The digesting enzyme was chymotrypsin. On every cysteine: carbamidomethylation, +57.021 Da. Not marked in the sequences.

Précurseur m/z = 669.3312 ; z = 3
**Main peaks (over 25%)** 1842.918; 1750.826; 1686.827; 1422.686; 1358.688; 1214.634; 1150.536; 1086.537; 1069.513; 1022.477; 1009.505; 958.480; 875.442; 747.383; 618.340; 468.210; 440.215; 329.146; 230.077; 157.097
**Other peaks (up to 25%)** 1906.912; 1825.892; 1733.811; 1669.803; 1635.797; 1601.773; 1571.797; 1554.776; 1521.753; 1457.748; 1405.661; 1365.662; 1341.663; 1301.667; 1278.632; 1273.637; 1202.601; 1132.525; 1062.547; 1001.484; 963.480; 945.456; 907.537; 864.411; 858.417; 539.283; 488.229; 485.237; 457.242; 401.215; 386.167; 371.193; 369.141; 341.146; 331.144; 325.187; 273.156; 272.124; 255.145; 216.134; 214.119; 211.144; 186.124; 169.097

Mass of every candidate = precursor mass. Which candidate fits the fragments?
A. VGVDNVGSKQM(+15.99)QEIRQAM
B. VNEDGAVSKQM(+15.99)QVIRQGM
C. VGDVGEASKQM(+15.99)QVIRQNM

A
Tally of matched b and y ions: 15 for A, 2 for B and 5 for C.

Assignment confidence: very strong, 99%
Assignments:
1358.688	y12-CH4SO
1086.537	y9-CH4SO
958.480	y8-CH4SO
1422.686	y12
618.340	y5
875.442	y7
747.383	y6
230.077	internal DN
1150.536	y9
1022.477	y8
157.097	b2
1686.827	y15-CH4SO
468.210	b5-NH3
329.146	internal VDN
1750.826	y15
1842.918	y17-CH4SO
1214.634	y10-CH4SO
1457.748	y13-CH4SO
1301.667	y11-CH4SO
371.193	b4
1278.632	y10
1906.912	y17
1521.753	y13
386.167	internal GVDN
858.417	y7-NH3
485.237	b5
1365.662	y11
1635.797	y14
272.124	internal GVD
1405.661	y12-NH3
216.134	internal SK
1132.525	y9-H2O
186.124	internal NV-CO
1571.797	y14-CH4SO
214.119	internal NV
255.145	internal GSK-H2O
401.215	internal GSKQ
488.229	y4-NH3
1733.811	y15-NH3
945.456	y17-NH3²⁺
273.156	internal GSK
457.242	a5
331.144	y3-H2O